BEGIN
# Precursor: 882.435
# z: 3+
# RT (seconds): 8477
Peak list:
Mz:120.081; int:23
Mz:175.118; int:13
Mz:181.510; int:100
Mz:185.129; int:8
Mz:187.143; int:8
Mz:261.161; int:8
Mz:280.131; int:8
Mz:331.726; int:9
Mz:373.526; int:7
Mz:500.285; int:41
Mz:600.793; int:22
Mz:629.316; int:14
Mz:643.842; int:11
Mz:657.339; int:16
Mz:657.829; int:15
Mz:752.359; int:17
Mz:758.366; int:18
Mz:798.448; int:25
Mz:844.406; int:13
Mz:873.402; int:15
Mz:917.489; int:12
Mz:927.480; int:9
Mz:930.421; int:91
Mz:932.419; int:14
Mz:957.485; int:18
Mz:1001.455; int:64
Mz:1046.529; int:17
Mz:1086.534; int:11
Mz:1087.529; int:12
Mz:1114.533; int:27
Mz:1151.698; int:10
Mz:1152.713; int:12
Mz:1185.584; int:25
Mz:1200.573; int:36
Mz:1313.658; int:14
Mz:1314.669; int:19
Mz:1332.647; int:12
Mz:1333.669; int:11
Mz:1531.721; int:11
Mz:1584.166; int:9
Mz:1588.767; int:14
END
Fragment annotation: 175.118 (y1+) | 500.285 (y4+) | 629.316 (y5+) | 758.366 (y6+) | 873.402 (y7+) | 930.421 (y8+) | 1001.455 (y9+) | 1114.533 (y10+) | 1185.584 (y11+) | 1332.647 (y12+) | 844.406 (b7+) | 957.485 (b8+) | 1086.534 (b9+) | 1200.573 (b10+) | 600.793 (b10++) | 1313.658 (b11+) | 657.339 (b11++) | 657.829 (y12-H2O++) | 185.129 (internal AL) | 261.161 (internal FI) | 120.081 (imm F) | 1087.529 (b9+ isotope) | 1314.669 (b11+ isotope)
Call: MLHIDSFIENLFALAGDEEPEVR, probability 99%
Modifications: none | Formula: C118H181N29O38S | Calculated monoisotopic mass: 2644.2843 Da | Matched intensity: 64% | Cleavages seen: 14 of 22 | From protein: Transportin-1 (TNPO1, Q92973) | Protein positions: 218-240 | Species: Homo sapiens | Order not shown by the fragments: M1-F7, P20-V22

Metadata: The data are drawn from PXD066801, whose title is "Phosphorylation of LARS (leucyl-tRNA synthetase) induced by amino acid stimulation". Sample from Homo sapiens. The study asks which post-translational modifications leucyl-tRNA synthetase (LARS) acquires when cells are stimulated with amino acids, linked to its lysosomal, mTORC1-activating role. FLAG-tagged LARS expressed in HEK293T cells was affinity-purified after 24 h amino acid starvation or after 1 h amino acid restimulation, and the LARS gel band was analysed for phosphorylation. Conditions of this sample: strain: HEK293T; material: cells; genotype: overexpression of FLAG-tagged LARS; extract: anti-FLAG affinity purification, in-gel digest of LARS band. Proteolysis was carried out with trypsin. Tandem mass spectra were obtained on Orbitrap Eclipse.